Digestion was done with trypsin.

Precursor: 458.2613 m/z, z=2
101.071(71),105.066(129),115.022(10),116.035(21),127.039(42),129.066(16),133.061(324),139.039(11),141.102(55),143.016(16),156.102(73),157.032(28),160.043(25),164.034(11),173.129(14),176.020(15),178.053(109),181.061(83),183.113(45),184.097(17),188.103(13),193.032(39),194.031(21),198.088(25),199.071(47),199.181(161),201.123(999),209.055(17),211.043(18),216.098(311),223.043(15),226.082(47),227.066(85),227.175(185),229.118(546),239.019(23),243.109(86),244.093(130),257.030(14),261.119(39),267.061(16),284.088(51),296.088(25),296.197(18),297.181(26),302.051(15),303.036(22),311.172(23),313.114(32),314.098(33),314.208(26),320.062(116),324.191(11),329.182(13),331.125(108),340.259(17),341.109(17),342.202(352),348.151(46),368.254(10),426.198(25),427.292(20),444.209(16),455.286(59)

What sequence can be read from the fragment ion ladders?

Precursor: m/z 458.2613; charge: 2+; neutral mass: 914.508 Da.

Start at 19.018 (water plus a proton) and follow the y series from the C-terminus:
y1 133.061: +114.043 = N
y2 261.119: +128.058 = Q
y3 348.151: +87.032 = S
From the last y ion up to MH+: 567.36 = an open gap

b series, reading in from the N-terminus, initial value a proton (1.007):
b2 229.118: +228.111 = possibly D + L/I, or E + V, or M + P
b3 342.202: +113.084 = L/I
b4 455.286: +113.084 = L/I

Joining the ladders at b 455.286 and y 348.151: 113.09 = L/I

Sequence with mass gaps: [228.111 Da]LLLSQN. L stands for leucine or isoleucine, which have the same mass.

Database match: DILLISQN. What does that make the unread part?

228.111 Da is DI, whose residues add up to 228.111.
Its calculated mass is 914.507 Da, and the precursor gives 914.508.

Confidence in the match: high, 99%
Ion assignments: Q immonium = 101.071; y1-NH3 = 116.035; y1 = 133.061; int. SQ-CO = 188.103; int. SQ-H2O = 198.088; int. IL-CO = 199.181; a2 = 201.123; int. SQ = 216.098; int. IL = 227.175; b2 = 229.118; y2-H2O = 243.109; y2-NH3 = 244.093; y2 = 261.119; int. ISQ-H2O = 311.172; a3 = 314.208; b3-H2O = 324.191; int. ISQ = 329.182; y3-NH3 = 331.125; int. ILL = 340.259; b3 = 342.202; y3 = 348.151; a4 = 427.292; y4-NH3 = 444.209; b4 = 455.286